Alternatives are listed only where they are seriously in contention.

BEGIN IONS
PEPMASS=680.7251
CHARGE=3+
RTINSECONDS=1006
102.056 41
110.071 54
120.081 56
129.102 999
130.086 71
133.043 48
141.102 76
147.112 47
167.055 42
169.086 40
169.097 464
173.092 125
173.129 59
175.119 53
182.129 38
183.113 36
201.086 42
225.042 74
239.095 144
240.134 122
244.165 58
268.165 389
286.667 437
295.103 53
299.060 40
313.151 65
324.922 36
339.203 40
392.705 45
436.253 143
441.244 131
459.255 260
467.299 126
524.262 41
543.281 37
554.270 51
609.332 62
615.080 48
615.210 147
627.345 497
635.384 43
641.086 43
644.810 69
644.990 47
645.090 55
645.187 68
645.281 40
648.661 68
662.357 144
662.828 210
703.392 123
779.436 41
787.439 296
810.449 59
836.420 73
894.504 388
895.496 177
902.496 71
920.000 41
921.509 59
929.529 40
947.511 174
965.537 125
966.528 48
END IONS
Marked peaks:
147.112  y1 +K
459.255  y4 +PSQ
627.345  y6 +PA
894.504  y9 +PAV
965.537  y10 +A
703.392  y14^2+
787.439  y16^2+ +PA
467.299  b5
635.384  b7 +PA
129.102  y1-H2O
130.086  y1-NH3
173.092  y3-NH3^2+
441.244  y4-H2O
609.332  y6-H2O
779.436  y8-H2O
182.129  b2-H2O
183.113  b2-NH3
929.529  b10-H2O
240.134  internal-APA
268.165  internal-PAV
313.151  internal-PSQ
339.203  internal-APAV
436.253  internal-PAVPA
Suggested sequence: KAPAVPAPSQKAPAVPAPSQK (90%)
Chemical formula: C92H154N26O26; Precursor mass error: +0.3 ppm; Matched intensity: 54%; From protein: Golgi-associated RAB2 interactor protein 5B (GARIN5B, Q8N5Q1); Position in protein: 451-471; Taxon: Homo sapiens; Measured neutral mass: 2039.153 Da

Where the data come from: This one is from Homo sapiens. The sample: material: ejaculated spermatozoa. Protease: trypsin. Fragmentation used: HCD.